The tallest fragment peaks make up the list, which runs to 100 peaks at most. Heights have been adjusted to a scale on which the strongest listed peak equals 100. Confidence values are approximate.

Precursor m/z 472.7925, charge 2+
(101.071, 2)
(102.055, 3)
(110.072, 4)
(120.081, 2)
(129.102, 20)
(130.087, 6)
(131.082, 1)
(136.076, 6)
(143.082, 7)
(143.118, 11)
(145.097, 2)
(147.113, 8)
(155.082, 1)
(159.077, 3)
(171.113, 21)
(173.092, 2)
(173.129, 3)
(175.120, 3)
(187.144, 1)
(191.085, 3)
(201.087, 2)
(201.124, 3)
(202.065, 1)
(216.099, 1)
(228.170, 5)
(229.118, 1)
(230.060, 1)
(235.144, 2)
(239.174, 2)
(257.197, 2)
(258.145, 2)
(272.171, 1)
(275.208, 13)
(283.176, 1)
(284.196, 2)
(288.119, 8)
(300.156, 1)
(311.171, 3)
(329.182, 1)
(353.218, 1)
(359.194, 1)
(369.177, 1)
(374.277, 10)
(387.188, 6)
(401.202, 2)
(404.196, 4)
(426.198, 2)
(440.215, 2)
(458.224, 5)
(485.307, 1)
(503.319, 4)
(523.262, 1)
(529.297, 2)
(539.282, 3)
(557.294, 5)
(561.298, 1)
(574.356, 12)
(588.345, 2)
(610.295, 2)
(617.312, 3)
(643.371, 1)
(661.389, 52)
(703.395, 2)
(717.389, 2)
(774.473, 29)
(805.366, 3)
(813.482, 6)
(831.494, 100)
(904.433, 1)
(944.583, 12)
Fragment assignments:
y1+ +K 147.11
y2+ +K 275.21
y3+ +V 374.28
y4+ +E 503.32
y5+ +A 574.36
y6+ +S 661.39
y7+ +L 774.47
y8+ +G 831.49
b2+ +IG 171.11
b3+ +L 284.20
y1-H2O+ 129.10
y1-NH3+ 130.09
y2-H2O+ 257.20
y4-H2O+ 485.31
y8-H2O+ 813.48
b4-H2O+ 353.22
a2+ 143.12
precursor+ 944.58
int SA-CO 131.08
int SA 159.08
int AE-CO 173.09
int LS-CO 173.13
int AE 201.09
int LS 201.12
int VK 228.17
int EV 229.12
int GLS 258.15
int SAE 288.12
int AEV 300.16
int GLSA 329.18
int SAEV 387.19
int LSAE 401.20
Imm-E 102.06
Call: IGLSAEVKK
Chance of being right: 99%
Not ruled out: -
Formula: C42H77N11O13 | Calculated mass: 943.5702 Da | Backbone bonds with an ion: 8 of 8 | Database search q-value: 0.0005 | Protein: Acetyl-CoA carboxylase, putative (Tb08.10K10.720, Q57YR7) | Location: 1572-1580 | Precursor neutral mass: 943.570 Da | Residues whose order the peaks leave open: none

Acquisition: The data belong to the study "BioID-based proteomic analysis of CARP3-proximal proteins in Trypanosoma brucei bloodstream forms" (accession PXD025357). Sampled organism(s): Trypanosoma brucei. Sample conditions: material: cells; time: bloodstream form. The proteins had been digested by trypsin. Mass spectrometer: Q Exactive. Note that fragments of known charge are reported as if singly charged.